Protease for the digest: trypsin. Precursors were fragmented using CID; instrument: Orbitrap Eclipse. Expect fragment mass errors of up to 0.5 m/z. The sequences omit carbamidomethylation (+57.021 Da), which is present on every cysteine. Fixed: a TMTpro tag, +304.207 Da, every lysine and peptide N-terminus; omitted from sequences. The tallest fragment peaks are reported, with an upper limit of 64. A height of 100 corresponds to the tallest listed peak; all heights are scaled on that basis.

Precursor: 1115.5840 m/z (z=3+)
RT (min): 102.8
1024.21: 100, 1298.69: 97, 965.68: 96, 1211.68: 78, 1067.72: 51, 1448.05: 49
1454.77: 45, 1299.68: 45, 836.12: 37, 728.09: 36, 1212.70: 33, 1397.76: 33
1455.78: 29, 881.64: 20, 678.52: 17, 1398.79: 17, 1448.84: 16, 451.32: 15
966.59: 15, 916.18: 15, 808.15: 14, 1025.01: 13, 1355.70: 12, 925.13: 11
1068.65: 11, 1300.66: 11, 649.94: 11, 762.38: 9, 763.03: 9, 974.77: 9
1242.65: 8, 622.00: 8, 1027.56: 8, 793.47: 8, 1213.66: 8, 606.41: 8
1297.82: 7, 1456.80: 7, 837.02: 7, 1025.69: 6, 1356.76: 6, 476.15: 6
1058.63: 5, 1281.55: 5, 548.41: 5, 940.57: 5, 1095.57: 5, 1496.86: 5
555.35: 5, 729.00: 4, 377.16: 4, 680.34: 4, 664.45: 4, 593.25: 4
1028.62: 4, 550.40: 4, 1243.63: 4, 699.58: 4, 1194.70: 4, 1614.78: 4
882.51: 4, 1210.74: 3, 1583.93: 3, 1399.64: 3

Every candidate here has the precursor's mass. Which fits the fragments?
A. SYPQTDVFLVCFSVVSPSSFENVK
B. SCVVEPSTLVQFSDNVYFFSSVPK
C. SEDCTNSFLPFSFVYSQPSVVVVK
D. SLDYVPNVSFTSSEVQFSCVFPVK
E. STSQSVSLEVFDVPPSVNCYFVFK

A fits best.

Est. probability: 0.99
Peak identities: 1024.21 is b15++, 1298.69 is y9, 965.68 is b14-H2O++, 1211.68 is y8, 1067.72 is b16++, 1448.05 is b23++, 1454.77 is b10, 1299.68 is y9 iso1, 728.09 is b10++, 1212.70 is y8 iso1, 1397.76 is y10, 1455.78 is b10 iso1, 881.64 is b12++, 678.52 is b9++, 1398.79 is y10 iso1, 451.32 is y1, 916.18 is b13-H2O++, 808.15 is b11++, 1355.70 is b9, 925.13 is b13++, 649.94 is y9++, 762.38 is b4-H2O, 974.77 is b14++, 1242.65 is b8, 622.00 is b8++, 1027.56 is y6, 793.47 is y4, 606.41 is y8++, 1356.76 is b9 iso1, 1058.63 is b16-H2O++, 940.57 is y5, 1095.57 is b7, 1496.86 is y11, 555.35 is b2, 664.45 is y3, 1028.62 is y6 iso1, 550.40 is y2, 1243.63 is b8 iso1, 699.58 is y10++, 1614.78 is b11, 1583.93 is y12